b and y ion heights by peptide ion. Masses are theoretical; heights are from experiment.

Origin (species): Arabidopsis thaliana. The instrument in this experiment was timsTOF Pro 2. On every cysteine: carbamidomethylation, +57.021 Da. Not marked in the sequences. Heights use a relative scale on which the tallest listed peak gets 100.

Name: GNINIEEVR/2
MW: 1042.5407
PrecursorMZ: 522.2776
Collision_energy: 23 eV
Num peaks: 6
274.187 100 y2
403.230 85 y3
532.273 69 y4
645.357 67 y5
759.400 62 y6
872.484 35 y7

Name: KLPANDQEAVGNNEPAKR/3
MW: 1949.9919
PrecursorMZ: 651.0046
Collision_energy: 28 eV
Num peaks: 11
303.214 55 y2
443.230 45 y8²⁺
471.304 75 y4
600.346 51 y5
714.389 24 y6
740.855 76 b14²⁺
828.432 37 y7
855.414 100 y16²⁺
885.454 29 y8
896.447 33 b8
967.484 47 b9

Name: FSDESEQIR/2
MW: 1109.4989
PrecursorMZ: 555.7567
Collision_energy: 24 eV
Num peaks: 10
288.203 100 y2
350.135 40 b3
416.262 51 y3
545.304 55 y4
566.209 46 b5
632.336 63 y5
695.252 74 b6
761.379 96 y6
876.406 69 y7
963.438 88 y8

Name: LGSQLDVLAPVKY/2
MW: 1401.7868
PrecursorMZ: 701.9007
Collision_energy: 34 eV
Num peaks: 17
310.176 56 y2
386.203 14 b4
409.245 64 y3
499.287 39 b5
506.297 100 y4
577.334 42 y5
614.314 48 b6
690.419 39 y6
713.383 48 b7
789.487 13 y7
826.467 33 b8
897.504 58 b9
904.514 62 y8
1017.598 55 y9
1093.625 39 b11
1232.688 42 y11
1289.710 13 y12

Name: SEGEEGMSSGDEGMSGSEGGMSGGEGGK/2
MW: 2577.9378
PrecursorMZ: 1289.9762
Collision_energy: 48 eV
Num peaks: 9
504.241 82 y6
532.189 86 b5
836.357 40 y10
894.315 77 b9
965.399 29 y11
1066.363 34 b11
1109.453 50 y13
1196.485 100 y14
1470.500 79 b15

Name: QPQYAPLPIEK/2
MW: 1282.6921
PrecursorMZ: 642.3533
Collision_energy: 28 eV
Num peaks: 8
276.155 83 y2
486.292 85 y4
588.278 83 b5
696.429 83 y6
767.466 100 y7
930.529 82 y8
1058.588 22 y9
1137.594 20 b10

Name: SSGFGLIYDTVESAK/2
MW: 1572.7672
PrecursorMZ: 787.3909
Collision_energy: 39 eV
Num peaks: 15
305.182 42 y3
379.161 31 b4
434.225 41 y4
436.183 23 b5
533.293 10 y5
549.267 26 b6
634.341 75 y6
662.351 42 b7
749.368 61 y7
912.431 100 y8
940.441 18 b9
1025.515 86 y9
1138.599 44 y10
1195.620 47 y11
1399.710 27 y13